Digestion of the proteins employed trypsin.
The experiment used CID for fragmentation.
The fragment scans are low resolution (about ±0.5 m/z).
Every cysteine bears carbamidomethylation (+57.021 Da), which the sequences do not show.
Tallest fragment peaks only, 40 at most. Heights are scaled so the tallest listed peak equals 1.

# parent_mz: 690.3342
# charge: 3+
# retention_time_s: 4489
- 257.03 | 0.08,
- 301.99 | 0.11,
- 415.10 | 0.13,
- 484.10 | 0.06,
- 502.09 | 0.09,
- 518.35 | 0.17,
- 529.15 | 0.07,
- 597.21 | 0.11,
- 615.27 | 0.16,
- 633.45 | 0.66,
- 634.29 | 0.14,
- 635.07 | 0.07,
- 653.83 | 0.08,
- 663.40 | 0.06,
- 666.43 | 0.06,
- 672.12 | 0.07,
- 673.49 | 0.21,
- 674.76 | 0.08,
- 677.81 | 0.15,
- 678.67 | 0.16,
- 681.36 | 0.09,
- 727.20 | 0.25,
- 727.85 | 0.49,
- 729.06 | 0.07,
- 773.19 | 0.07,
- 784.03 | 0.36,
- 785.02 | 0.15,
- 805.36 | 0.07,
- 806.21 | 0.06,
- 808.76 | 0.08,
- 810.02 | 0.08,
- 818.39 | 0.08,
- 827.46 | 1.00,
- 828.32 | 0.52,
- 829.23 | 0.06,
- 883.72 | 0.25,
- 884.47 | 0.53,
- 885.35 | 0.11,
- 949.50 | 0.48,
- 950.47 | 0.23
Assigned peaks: 518.35 = y8^2, 727.20 = y12^2, 784.03 = y13^2 +L, 827.46 = y14^2 +S, 883.72 = y15^2 +I, 949.50 = y16^2 +M, 301.99 = b3 +GLM, 415.10 = b4 +I, 502.09 = b5 +S, 615.27 = b6 +L, 674.76 = y11-18^2, 818.39 = y14-18^2, 484.10 = b5-18, 597.21 = b6-18, 633.45 = y10^2 or y16^3
Proposed peptides:
1. GLMISLSTDDPMQFHFTK selected as M+1 (highly likely)
Molecular formula: C92H142N22O28S2
Intensity explained: 52%
Backbone bonds with an ion: 6 of 17
Stretches of unproven order: G1-L2, S7-D10, P11-K18